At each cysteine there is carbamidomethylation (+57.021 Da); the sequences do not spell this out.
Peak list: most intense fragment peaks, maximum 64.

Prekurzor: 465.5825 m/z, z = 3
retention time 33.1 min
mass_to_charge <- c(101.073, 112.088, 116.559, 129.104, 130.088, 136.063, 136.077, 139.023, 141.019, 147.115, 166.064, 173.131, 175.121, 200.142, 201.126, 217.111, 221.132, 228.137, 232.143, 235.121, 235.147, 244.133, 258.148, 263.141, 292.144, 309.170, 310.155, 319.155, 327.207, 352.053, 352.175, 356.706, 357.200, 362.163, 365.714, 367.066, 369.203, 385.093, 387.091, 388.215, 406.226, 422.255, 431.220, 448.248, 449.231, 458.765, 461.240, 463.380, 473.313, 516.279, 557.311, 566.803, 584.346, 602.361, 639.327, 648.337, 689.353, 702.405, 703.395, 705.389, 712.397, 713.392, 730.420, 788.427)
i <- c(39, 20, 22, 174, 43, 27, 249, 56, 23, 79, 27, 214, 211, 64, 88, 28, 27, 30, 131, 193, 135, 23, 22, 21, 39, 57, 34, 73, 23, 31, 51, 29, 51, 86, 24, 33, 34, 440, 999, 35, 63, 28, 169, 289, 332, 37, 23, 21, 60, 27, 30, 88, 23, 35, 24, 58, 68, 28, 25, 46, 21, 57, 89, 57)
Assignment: VYTDKVDINAEK
Probability correct: 0.99
PTMs: none
Calculated monoisotopic mass: 1393.7089 Da
Error: +12.0 ppm
Share of listed intensity explained: 19%
Backbone bonds with an ion: 8 of 11
Protein: DegV family protein (RAK27_07630, A0AAW9K2K2)
Location: 39-50
Order not fixed by the main ion series: D7-I8, N9-E11
Assigned peaks:
* 129.104 = y1-H2O
* 130.088 = y1-NH3
* 136.077 = imm Y
* 147.115 = y1
* 235.147 = a2
* 258.148 = y2-H2O
* 263.141 = b2
* 458.765 = y8^2
* 461.240 = y4
* 516.279 = y9^2
* 566.803 = y10^2
* 639.327 = y11-H2O^2
* 648.337 = y11^2
* 689.353 = y6
* 788.427 = y7

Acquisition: The digest was prepared with trypsin. Acquired on Q Exactive HF-X with HCD.